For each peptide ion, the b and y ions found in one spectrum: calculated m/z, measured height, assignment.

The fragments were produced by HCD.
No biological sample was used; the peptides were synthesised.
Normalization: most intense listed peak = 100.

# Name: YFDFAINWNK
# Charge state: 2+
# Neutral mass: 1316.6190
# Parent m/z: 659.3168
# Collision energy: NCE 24
m/e	I(rel) (%)	Ion
147.113	3	y1
261.156	7	y2
311.139	32	b2
426.166	34	b3
447.235	8	y3
561.278	28	y4
573.234	4	b4
577.785	3	y9^2
644.271	10	b5
674.362	27	y5
745.399	34	y6
757.356	5	b6
871.398	2	b7
892.468	30	y7
1007.495	100	y8
1057.478	2	b8
1154.563	14	y9

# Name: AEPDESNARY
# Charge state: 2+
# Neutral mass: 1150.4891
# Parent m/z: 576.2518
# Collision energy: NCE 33
m/e	I(rel) (%)	Ion
182.081	7	y1
201.087	11	b2
338.182	2	y2
409.219	4	y3
476.212	100	y8^2
523.262	6	y4
610.294	21	y5
739.337	39	y6
854.364	52	y7
951.417	54	y8

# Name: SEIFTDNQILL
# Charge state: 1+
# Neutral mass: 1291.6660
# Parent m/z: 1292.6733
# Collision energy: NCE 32
m/e	I(rel) (%)	Ion
217.082	81	b2
245.186	15	y2
330.166	100	b3
477.234	45	b4
578.282	17	b5
693.309	22	b6
807.352	31	b7
935.411	68	b8

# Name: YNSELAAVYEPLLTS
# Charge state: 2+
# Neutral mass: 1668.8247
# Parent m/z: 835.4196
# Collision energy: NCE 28
m/e	I(rel) (%)	Ion
207.098	72	y2
278.114	19	b2
320.182	10	y3
365.146	10	b3
494.188	14	b4
530.318	100	y5
607.272	16	b5
659.361	19	y6
678.309	10	b6
749.346	31	b7
822.424	16	y7
848.415	31	b8
921.493	8	y8
1011.478	18	b9
1140.521	32	b10
1350.658	13	b12

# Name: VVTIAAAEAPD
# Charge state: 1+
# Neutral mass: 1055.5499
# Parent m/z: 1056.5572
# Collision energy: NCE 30
m/e	I(rel) (%)	Ion
199.144	29	b2
231.098	100	y2
300.192	95	b3
302.135	30	y3
413.276	54	b4
484.313	100	b5
555.350	99	b6
626.387	72	b7
755.430	62	b8

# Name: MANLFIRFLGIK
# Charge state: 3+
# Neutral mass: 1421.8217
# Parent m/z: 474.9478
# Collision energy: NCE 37
m/e	I(rel) (%)	Ion
147.113	100	y1
203.085	35	b2
260.197	32	y2
317.128	16	b3
317.218	24	y3
430.302	13	y4
497.316	30	y8^2
553.858	13	y9^2
577.371	16	y5
610.879	20	y10^2
646.398	38	y11^2
733.472	34	y6
846.556	41	y7
993.624	67	y8
1106.708	28	y9

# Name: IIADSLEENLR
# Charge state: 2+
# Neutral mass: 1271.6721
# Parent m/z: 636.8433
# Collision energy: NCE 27
m/e	I(rel) (%)	Ion
175.119	2	y1
227.175	31	b2
288.203	1	y2
298.213	5	b3
402.246	3	y3
413.239	3	b4
500.271	3	b5
523.759	1	y9^2
531.289	7	y4
580.301	3	y10^2
660.331	16	y5
773.415	9	y6
860.447	18	y7
975.474	24	y8
1046.511	100	y9
1159.595	6	y10

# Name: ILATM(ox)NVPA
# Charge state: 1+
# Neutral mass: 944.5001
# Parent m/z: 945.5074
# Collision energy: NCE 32
m/e	I(rel) (%)	Ion
187.108	44	y2
227.175	51	b2
286.176	20	y3
298.213	33	b3
399.260	38	b4
546.296	36	b5
547.254	62	y5
660.339	98	b6
759.407	100	b7

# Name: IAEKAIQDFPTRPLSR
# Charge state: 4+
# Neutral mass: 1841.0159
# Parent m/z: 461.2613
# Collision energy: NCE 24
m/e	I(rel) (%)	Ion
185.128	6	b2
276.168	1	y7^3
413.748	20	y7^2
435.240	2	b8^2
487.283	17	y8^2
510.291	9	y13^3
513.303	2	b5
544.796	14	y9^2
553.306	26	y14^3
576.985	100	y15^3
608.825	8	y10^2
626.387	1	b6
665.367	5	y11^2
700.886	12	y12^2
764.933	2	y13^2
869.473	3	b8

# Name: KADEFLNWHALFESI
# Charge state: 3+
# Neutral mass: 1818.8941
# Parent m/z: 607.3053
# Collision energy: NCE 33
m/e	I(rel) (%)	Ion
110.071	40	imm. H
132.102	73	y1
200.139	5	b2
219.134	62	y2
315.166	10	b3
444.209	4	b4
571.275	70	b9^2
591.277	9	b5
606.793	100	b10^2
663.336	42	b11^2
704.361	6	b6
736.870	11	b12^2
801.391	15	b13^2
818.404	7	b7
844.907	3	b14^2
1004.484	21	b8
1141.542	4	b9
1212.580	4	b10

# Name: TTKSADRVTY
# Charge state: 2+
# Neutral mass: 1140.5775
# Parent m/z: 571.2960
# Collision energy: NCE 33
m/e	I(rel) (%)	Ion
182.081	6	y1
203.103	9	b2
283.129	5	y2
331.198	2	b3
380.701	3	b7^2
418.230	4	b4
430.235	3	b8^2
470.248	40	y8^2
480.759	2	b9^2
520.772	9	y9^2
538.298	7	y4
604.294	2	b6
653.325	6	y5
724.362	21	y6
760.395	2	b7
811.394	100	y7
859.463	4	b8
939.489	32	y8
1040.537	3	y9

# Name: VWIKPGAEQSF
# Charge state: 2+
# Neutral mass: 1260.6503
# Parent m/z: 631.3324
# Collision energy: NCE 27
m/e	I(rel) (%)	Ion
166.086	22	y1
253.118	38	y2
286.155	100	b2
381.177	3	y3
399.239	14	b3
441.248	2	b8^2
505.277	8	b9^2
527.334	2	b4
548.793	6	b10^2
581.798	6	y10^2
735.331	52	y7
752.445	4	b7
863.426	40	y8
881.488	15	b8
976.510	75	y9
1009.547	21	b9
1096.579	5	b10
1162.589	8	y10

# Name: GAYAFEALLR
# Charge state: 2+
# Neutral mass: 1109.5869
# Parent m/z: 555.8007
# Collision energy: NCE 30
m/e	I(rel) (%)	Ion
129.066	5	b2
175.119	11	y1
288.203	9	y2
292.129	49	b3
363.166	14	b4
374.721	5	y6^2
401.287	8	y3
472.324	27	y4
491.771	5	y8^2
510.235	2	b5
601.367	46	y5
748.435	100	y6
819.472	67	y7
982.536	12	y8

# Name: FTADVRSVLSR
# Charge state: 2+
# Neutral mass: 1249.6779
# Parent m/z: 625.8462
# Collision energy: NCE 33
m/e	I(rel) (%)	Ion
175.119	16	y1
249.123	7	b2
262.151	2	y2
359.222	2	y6^2
375.235	2	y3
408.756	100	y7^2
435.187	3	b4
466.270	3	y8^2
474.303	1	y4
501.788	2	y9^2
552.312	4	y10^2
561.336	9	y5
690.357	2	b6
876.457	3	b8
989.541	4	b9
1076.573	4	b10